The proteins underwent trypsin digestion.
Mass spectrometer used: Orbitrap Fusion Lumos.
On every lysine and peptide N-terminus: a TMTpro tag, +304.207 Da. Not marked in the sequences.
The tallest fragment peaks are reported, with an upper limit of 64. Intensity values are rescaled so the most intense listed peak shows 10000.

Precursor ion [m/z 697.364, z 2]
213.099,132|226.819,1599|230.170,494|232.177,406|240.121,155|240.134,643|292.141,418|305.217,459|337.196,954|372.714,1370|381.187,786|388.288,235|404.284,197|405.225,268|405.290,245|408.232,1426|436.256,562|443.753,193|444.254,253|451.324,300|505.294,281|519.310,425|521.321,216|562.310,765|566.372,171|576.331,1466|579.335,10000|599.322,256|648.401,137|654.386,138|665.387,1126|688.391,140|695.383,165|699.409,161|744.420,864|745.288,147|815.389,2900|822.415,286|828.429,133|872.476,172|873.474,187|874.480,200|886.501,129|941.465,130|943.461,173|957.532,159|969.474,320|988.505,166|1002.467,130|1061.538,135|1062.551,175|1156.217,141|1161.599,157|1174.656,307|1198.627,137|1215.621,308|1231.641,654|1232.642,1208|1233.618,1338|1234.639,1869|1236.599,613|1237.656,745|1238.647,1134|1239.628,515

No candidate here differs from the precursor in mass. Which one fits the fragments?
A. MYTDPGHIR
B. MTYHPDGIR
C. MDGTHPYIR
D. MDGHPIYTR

Answer: A
Matching b and y ions: 5 for A, 1 for B, 2 for C and 1 for D.

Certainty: good, 85%
Interpreted peaks: 292.141 [int(PGH)], 305.217 [whole tag], 405.225 [int(PGHI)], 408.232 [y3-17], 436.256 [b1], 562.310 [y5-17], 579.335 [y5], 599.322 [b2], 815.389 [b4], 941.465 [y8-17], 969.474 [b6]